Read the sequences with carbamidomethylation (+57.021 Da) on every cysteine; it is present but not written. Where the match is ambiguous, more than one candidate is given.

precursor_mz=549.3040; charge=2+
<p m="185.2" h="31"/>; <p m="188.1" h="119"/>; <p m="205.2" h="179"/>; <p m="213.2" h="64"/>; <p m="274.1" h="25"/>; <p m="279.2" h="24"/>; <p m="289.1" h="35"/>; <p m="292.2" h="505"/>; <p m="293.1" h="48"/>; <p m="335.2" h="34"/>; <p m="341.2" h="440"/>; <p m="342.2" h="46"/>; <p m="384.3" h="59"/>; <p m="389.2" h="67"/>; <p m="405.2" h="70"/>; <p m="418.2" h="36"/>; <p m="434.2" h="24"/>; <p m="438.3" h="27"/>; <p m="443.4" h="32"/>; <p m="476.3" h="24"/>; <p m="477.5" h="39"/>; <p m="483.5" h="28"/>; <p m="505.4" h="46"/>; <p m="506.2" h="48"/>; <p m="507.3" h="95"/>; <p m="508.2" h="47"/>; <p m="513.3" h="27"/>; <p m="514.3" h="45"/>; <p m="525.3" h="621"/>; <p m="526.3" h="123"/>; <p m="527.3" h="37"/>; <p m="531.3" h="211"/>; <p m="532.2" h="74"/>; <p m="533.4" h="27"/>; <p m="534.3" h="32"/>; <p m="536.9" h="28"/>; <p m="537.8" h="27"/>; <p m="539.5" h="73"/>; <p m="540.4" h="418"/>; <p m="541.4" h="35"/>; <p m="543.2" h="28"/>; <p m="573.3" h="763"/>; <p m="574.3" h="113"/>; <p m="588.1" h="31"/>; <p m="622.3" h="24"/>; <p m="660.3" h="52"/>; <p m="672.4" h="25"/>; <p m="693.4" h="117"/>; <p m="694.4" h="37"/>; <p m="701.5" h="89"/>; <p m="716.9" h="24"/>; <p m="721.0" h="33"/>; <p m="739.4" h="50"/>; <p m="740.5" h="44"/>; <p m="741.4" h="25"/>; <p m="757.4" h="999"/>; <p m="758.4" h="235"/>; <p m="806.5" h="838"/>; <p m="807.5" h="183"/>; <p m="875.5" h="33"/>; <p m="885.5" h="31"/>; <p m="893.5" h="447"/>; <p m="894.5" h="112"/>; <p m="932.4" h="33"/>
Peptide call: VLQPSPALSW, probability 99%
Calculated mass: 1096.5917 Da | Mass error: +1.6 ppm | Explained intensity: 81% | Cleavages seen: 8 of 9 | Peptide ends: one end was not made by the enzyme | Order taken from the database: V1-L2
What each peak is:
185.2: a(2)+
188.1: y(1)-NH3+
205.2: y(1)+
213.2: b(2)+
274.1: y(2)-H2O+
292.2: y(2)+
341.2: b(3)+
405.2: y(3)+
438.3: b(4)+
476.3: y(4)+
507.3: b(5)-H2O+
525.3: b(5)+
526.3: b(5)+ isotope
540.4: precursor-H2O++
573.3: y(5)+
574.3: y(5)+ isotope
660.3: y(6)+
693.4: b(7)+
694.4: b(7)+ isotope
739.4: y(7)-H2O+
757.4: y(7)+
758.4: y(7)+ isotope
806.5: b(8)+
807.5: b(8)+ isotope
875.5: b(9)-H2O+
885.5: y(8)+
893.5: b(9)+
894.5: b(9)+ isotope

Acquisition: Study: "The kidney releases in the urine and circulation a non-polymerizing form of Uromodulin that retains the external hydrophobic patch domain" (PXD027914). Organism of origin: Homo sapiens. Sample conditions: method: Orbitrap Fusion Lumos, chymotrypsin digest, CID. Protease used: chymotrypsin. Fragmentation mode: CID. Low-resolution MS/MS; allow 0.5 m/z on fragment masses.